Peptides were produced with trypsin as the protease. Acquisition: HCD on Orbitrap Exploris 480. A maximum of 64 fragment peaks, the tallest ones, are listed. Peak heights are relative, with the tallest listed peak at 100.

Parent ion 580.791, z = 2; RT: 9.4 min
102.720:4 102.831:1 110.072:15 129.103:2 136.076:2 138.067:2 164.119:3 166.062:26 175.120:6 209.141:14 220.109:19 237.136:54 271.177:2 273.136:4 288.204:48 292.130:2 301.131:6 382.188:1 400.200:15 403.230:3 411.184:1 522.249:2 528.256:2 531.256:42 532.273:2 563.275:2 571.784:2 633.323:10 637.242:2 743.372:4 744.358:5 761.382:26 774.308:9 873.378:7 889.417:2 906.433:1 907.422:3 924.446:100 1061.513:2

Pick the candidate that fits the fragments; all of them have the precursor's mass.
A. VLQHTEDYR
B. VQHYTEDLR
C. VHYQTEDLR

The answer is VHYQTEDLR, option C. The matched b and y ions number 3 for A, 9 for B and 13 for C.

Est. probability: 99%
What each peak is: 110.072 immonium H, 136.076 immonium Y, 175.120 y1, 209.141 a2, 237.136 b2, 271.177 y2-NH3, 273.136 HY-CO internal, 288.204 y2, 292.130 YQ internal, 301.131 HY internal, 382.188 b3-H2O, 400.200 b3, 403.230 y3, 522.249 y8-H2O 2+, 528.256 b4, 531.256 y8 2+, 532.273 y4, 571.784 precursor-H2O 2+, 633.323 y5, 743.372 y6-H2O, 744.358 y6-NH3, 761.382 y6, 873.378 b7, 906.433 y7-H2O, 907.422 y7-NH3, 924.446 y7, 1061.513 y8